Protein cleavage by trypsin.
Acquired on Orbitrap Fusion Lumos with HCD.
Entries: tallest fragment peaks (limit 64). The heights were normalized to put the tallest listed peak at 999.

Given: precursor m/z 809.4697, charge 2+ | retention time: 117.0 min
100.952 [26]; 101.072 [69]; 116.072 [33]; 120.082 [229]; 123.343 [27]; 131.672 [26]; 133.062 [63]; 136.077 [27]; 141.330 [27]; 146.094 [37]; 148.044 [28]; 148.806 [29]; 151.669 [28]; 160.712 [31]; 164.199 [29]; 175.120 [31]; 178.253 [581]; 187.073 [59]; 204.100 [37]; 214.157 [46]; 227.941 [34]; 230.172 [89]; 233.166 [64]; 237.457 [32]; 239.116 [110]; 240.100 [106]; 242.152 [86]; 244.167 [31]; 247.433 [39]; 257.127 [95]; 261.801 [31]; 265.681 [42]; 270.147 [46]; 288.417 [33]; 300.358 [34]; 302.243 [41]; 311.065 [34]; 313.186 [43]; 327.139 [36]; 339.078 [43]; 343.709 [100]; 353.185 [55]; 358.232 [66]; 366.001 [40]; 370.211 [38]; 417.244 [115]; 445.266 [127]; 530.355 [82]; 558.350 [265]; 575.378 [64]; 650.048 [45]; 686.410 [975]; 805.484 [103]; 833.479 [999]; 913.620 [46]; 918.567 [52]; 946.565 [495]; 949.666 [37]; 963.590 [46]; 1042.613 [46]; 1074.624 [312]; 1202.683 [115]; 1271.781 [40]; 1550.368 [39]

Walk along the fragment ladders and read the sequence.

The precursor sits at m/z 809.4697 with charge 2+, so the neutral mass is 1616.925 Da.

Series: b; read from: N-terminus; start: a proton (1.007):
b1 358.232: +357.225 = Q with the terminal +229.16
b2 445.266: +87.034 = S
b3 558.350: +113.084 = L/I
b4 686.410: +128.060 = Q
b5 833.479: +147.069 = F
b6 946.565: +113.086 = L/I
b7 1074.624: +128.059 = Q
b8 1202.683: +128.059 = Q
The last b ion falls 397.24 short of MH+ minus water, which corresponds to a gap (residues unknown)

That gives [TMT6plex]-QSLQFLQQ<gap 397.24>; these steps do not settle the rest. Leu and Ile weigh the same, so both are written L.

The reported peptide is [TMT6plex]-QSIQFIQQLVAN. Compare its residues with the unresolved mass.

The gap of 397.24 is LVAN, calculated 397.233.
Calculated mass 1616.909 Da; observed 1616.925 Da.

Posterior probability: 0.99
Interpreted peaks:
101.072: imm Q
120.082: imm F
133.062: y1
187.073: y2-17
204.100: y2
214.157: int IQ-28
230.172: intact tag
242.152: int IQ
257.127: int QQ
358.232: b1
370.211: int IQQ
445.266: b2
530.355: a3
558.350: b3
686.410: b4
805.484: a5
833.479: b5
918.567: a6
946.565: b6
1074.624: b7
1202.683: b8